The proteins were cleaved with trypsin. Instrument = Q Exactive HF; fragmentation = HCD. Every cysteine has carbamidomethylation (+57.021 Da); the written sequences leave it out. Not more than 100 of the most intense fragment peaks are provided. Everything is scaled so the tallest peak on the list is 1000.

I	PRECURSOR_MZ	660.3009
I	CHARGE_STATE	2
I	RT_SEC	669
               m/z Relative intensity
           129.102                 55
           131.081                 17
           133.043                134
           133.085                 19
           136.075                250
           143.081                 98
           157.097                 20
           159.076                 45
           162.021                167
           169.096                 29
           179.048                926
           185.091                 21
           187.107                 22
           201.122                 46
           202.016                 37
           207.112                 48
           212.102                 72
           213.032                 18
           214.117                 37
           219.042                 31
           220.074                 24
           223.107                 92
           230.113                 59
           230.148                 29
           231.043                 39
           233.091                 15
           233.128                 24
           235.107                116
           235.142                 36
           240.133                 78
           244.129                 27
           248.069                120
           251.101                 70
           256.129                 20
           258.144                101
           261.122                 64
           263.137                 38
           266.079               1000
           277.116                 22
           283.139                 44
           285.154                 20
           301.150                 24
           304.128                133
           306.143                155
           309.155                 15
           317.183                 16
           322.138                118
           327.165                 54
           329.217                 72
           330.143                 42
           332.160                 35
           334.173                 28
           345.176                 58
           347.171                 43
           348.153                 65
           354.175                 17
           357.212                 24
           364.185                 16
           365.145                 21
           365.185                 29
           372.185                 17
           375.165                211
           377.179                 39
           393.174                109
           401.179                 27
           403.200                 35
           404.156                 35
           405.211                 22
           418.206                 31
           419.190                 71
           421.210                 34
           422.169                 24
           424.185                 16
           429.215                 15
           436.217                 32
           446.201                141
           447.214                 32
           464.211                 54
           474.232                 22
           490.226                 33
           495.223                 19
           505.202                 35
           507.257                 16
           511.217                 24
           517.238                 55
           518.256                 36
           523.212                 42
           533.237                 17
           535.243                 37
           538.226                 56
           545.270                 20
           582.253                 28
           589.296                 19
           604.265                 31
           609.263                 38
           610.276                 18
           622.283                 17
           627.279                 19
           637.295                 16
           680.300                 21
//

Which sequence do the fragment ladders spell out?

Charge 2+ and m/z 660.3009 put the neutral mass of the precursor at 1318.587 Da.

y ions: C-terminus first, starting mass water plus a proton (19.018):
y1 179.048: +160.030 = C(+57.02)
y2 266.079: +87.031 = S
y3 365.145: +99.066 = V
y4 422.169: +57.024 = G
y5 523.212: +101.043 = T
y6 622.283: +99.071 = V
From the last y ion to the whole peptide (MH+): 697.31 = a stretch of undetermined residues

b fragments, read from the N-terminus, starting with one proton (1.007):
b2 143.081: +142.074 = possibly A + A
b3 230.113: +87.032 = S
b4 393.174: +163.061 = Y
b5 464.211: +71.037 = A
b6 535.243: +71.032 = A

Given the precursor mass, the b ion at 535.243 and the y ion at 622.283 break bonds that are 163.08 apart: Y

From these steps alone: {142.074}SYAAYVTGVSC.

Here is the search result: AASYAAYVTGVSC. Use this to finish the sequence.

142.074 = AA (calculated 142.074)
Peptide mass: 1318.586 Da (calculated).

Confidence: 99%
Peaks accounted for:
266.08 y2
179.05 y1
136.08 Y immonium
375.17 b4-H2O
306.14 int. YAA
446.20 b5-H2O
133.04 C(cam) immonium
304.13 int. ASY-H2O
248.07 y2-H2O
322.14 int. ASY
235.11 int. YA
393.17 b4
258.14 int. VTG
143.08 b2
223.11 int. SY-CO
240.13 int. VTG-H2O
212.10 b3-H2O
251.10 int. SY
230.11 b3
345.18 int. TGVS
517.24 b6-H2O
129.10 int. GV-CO
464.21 b5
207.11 int. YA-CO
201.12 int. VT
159.08 int. AS
523.21 y5
263.14 int. YV
535.24 b6
235.14 int. YV-CO
505.20 y5-H2O
404.16 y4-H2O
436.22 a5
604.27 y6-H2O
169.10 int. VS-H2O
334.17 int. AYV
244.13 int. GVS
357.21 int. VTGV
422.17 y4
187.11 int. VS
405.21 int. AAYV
680.30 b7-H2O
365.15 y3
157.10 int. GV
622.28 y6
131.08 int. AS-CO
507.26 a6
364.19 int. YVT
233.09 int. SY-H2O